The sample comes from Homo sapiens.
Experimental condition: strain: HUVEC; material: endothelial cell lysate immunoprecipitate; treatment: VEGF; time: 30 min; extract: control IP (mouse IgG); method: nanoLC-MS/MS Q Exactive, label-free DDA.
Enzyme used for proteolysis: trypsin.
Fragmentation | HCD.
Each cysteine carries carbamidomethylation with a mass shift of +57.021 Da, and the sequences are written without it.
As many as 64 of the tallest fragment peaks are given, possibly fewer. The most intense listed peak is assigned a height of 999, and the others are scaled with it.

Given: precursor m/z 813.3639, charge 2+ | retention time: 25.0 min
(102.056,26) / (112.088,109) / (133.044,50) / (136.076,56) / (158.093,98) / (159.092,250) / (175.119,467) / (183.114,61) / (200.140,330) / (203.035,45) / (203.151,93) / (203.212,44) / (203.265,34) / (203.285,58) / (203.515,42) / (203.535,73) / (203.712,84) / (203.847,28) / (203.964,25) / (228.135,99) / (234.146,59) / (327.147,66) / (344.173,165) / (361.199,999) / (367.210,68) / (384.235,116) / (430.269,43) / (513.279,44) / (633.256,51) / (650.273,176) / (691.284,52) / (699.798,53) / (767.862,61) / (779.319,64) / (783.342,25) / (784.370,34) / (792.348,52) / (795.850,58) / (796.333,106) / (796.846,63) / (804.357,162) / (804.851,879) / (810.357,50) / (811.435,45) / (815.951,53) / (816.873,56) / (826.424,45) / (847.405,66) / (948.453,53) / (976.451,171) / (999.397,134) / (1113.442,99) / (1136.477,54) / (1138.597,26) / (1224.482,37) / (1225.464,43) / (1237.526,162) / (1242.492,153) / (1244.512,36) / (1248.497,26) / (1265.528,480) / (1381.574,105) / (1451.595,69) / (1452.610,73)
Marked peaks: y1 +R 175.12, y2 +W 361.20, y4 +CE 650.27, y5 +E 779.32, y7 +GY 999.40, y8 +N 1113.44, y9 +E 1242.49, y10(2+) +R 699.80, b2 +NL 228.14, b3 +R 384.24, b4 +E 513.28, b7 +NGY 847.41, b8 +E 976.45, b9 +C 1136.48, b10 +E 1265.53, b10(2+) 633.26, b11 +W 1451.60, y1-17 158.09, y2-17 344.17, y9-18 1224.48, y9-17 1225.46, y10-17 1381.57, y10-17(2+) 691.28, b3-17 367.21, b10-17 1248.50, a2 200.14, a8 948.45, a10 1237.53, p-18(2+) 804.36, p-17(2+) 804.85, immonium E 102.06, immonium R-17 112.09, immonium C(cam) 133.04, immonium Y 136.08, immonium W 159.09, b11 M+1 1452.61
Leading candidate: NLRENGYECEWR [0.99]
Mods: only the fixed ones; Elemental formula: C68H100N22O23S; Explained intensity: 80%; Bond coverage: 9 of 11; From protein: von Willebrand factor (VWF, P04275); Location: 1134-1145; Measured neutral mass: 1624.713 Da